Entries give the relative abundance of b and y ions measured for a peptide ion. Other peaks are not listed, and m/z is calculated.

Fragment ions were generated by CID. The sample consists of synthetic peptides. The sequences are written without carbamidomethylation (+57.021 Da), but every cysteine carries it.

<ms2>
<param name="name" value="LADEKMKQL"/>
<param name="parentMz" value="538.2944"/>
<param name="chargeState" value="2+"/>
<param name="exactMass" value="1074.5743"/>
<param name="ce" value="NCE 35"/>
<mz_array>185.1284 260.1605 300.1554 388.2554 408.7178 429.1980 446.2339 472.7471 481.7524 519.2960 557.2930 647.3909 688.3334 776.4335 816.4284 891.4604 944.4870 962.4976</mz_array>
<intensity_array>134 134 171 146 24 183 524 840 999 158 97 171 195 195 463 390 85 61</intensity_array>
<assignment>"b2" "y2" "b3" "y3" "b7++" "b4" "y7++" "b8++" "y8++" "y4" "b5" "y5" "b6" "y6" "b7" "y7" "b8" "y8"</assignment>
</ms2>

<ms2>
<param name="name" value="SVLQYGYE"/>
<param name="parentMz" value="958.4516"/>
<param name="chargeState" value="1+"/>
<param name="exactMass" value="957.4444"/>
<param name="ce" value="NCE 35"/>
<mz_array>300.1918 311.1237 428.2504 531.2086 591.3137 648.3351 659.2672 772.3512 811.3985</mz_array>
<intensity_array>20 50 60 390 300 230 260 350 999</intensity_array>
<assignment>"b3" "y2" "b4" "y4" "b5" "b6" "y5" "y6" "b7"</assignment>
</ms2>

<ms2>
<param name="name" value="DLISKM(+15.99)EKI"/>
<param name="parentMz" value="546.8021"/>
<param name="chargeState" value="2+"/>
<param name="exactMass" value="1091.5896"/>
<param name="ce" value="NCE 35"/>
<mz_array>229.1183 260.1969 268.6411 279.1683 332.6885 342.2024 376.2046 389.2395 417.2073 429.2344 432.7466 481.2548 489.2886 536.2748 557.3293 664.3698 704.3647 751.4019 833.4073 864.4859 961.5023</mz_array>
<intensity_array>505 66 11 11 22 132 110 44 55 99 999 373 604 176 66 165 176 933 176 307 99</intensity_array>
<assignment>"b2" "y2" "y4++" "b5++" "y5++" "b3" "y6++" "y3" "b7++" "b4" "y7++" "b8++" "y8++" "y4" "b5" "y5" "b6" "y6" "b7" "y7" "b8"</assignment>
</ms2>

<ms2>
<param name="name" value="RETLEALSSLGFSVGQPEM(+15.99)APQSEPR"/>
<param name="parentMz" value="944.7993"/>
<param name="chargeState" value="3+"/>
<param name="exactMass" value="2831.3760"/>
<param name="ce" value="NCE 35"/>
<mz_array>272.1717 357.1825 401.2143 488.2463 500.2827 579.3117 616.3049 629.3253 643.2957 652.8459 671.8065 696.3619 700.3624 713.3577 721.3406 745.8961 764.8566 774.4069 784.3948 813.4465 838.3909 866.9016 900.4785 923.4436 931.4302 966.9597 987.5106 1010.4756 1025.0015 1060.4728 1100.5946 1102.5363 1109.0464 1157.5255 1167.0575 1173.0757 1216.5918 1223.5996 1274.1234 1281.1130 1285.5841 1304.6844 1329.6394 1342.6056 1391.7166 1441.6740 1490.7849 1528.7061 1547.8064 1675.8650 1732.7959</mz_array>
<intensity_array>60 20 40 50 20 529 40 60 70 50 190 30 60 370 70 20 150 50 140 160 549 100 70 160 60 30 40 90 120 280 110 40 10 999 10 70 110 30 20 529 70 120 20 250 40 20 100 50 70 150 20</intensity_array>
<assignment>"y2" "y6++" "y3" "y4" "b4" "b11++" "y5" "b5" "y11++" "b12++" "y12++" "b13++" "b6" "y6" "y13++" "b14++" "y14++" "b15++" "y7" "b7" "y15++" "y16++" "b8" "y17++" "y8" "y18++" "b9" "y19++" "b19++" "y9" "b10" "y21++" "b21++" "y10" "y22++" "b22++" "b23++" "y23++" "y24++" "b24++" "y11" "b12" "b25++" "y12" "b13" "y13" "b14" "y14" "b15" "b16" "y16"</assignment>
</ms2>

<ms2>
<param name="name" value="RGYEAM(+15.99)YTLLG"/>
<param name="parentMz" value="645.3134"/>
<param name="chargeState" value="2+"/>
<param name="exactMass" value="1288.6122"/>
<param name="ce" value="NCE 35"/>
<mz_array>189.1234 494.7133 551.2553 607.7974 724.3083 887.3716 988.4193 1101.5034</mz_array>
<intensity_array>10 30 310 999 10 10 40 240</intensity_array>
<assignment>"y2" "b8++" "b9++" "b10++" "b6" "b7" "b8" "b9"</assignment>
</ms2>

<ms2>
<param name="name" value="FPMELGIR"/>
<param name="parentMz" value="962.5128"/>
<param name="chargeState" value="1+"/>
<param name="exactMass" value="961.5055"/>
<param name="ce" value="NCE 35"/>
<mz_array>288.2030 345.2245 376.1689 458.3085 505.2115 587.3511 618.2956 675.3171 718.3916 788.4011 815.4444</mz_array>
<intensity_array>20 60 30 999 170 240 150 220 310 290 180</intensity_array>
<assignment>"y2" "y3" "b3" "y4" "b4" "y5" "b5" "b6" "y6" "b7" "y7"</assignment>
</ms2>

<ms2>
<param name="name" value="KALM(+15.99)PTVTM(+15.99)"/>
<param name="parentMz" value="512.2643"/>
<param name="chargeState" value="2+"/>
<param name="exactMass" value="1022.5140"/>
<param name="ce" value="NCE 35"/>
<mz_array>166.0532 267.1009 313.2234 366.1693 429.7413 460.2588 467.2170 564.2698 658.3593 711.3052 757.4277 824.3892 858.4753</mz_array>
<intensity_array>170 450 70 60 50 849 10 999 80 110 639 20 390</intensity_array>
<assignment>"y1" "y2" "b3" "y3" "b8++" "b4" "y4" "y5" "b6" "y6" "b7" "y7" "b8"</assignment>
</ms2>